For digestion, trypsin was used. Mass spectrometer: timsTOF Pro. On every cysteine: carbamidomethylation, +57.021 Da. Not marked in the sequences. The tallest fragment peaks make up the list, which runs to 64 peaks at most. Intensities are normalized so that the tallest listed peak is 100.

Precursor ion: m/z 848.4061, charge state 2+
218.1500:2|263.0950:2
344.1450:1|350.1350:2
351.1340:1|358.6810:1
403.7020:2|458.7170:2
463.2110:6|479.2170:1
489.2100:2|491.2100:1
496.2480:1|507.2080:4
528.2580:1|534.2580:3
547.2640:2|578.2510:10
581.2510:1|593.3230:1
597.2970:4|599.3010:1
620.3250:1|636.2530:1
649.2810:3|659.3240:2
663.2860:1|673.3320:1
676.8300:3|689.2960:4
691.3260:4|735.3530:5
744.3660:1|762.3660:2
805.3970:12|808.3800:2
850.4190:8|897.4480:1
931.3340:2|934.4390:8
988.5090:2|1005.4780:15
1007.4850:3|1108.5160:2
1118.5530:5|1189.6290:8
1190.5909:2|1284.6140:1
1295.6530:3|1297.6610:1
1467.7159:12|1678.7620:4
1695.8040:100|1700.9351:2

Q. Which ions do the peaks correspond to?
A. 496.2480 (y4), 597.2970 (y5), 805.3970 (y7), 934.4390 (y8), 1005.4780 (y9), 1118.5530 (y10), 676.8300 (y12^2), 344.1450 (b3), 507.2080 (b4), 578.2510 (b5), 691.3260 (b6), 762.3660 (b7), 479.2170 (y4-NH3), 458.7170 (y8-H2O^2), 673.3320 (b6-H2O), 744.3660 (b7-H2O), 1695.8040 (p), 350.1350 (int(DYA))

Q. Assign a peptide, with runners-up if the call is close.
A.
* DIDYALAEAHTTYGR (99%)

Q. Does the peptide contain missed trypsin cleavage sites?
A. No, none.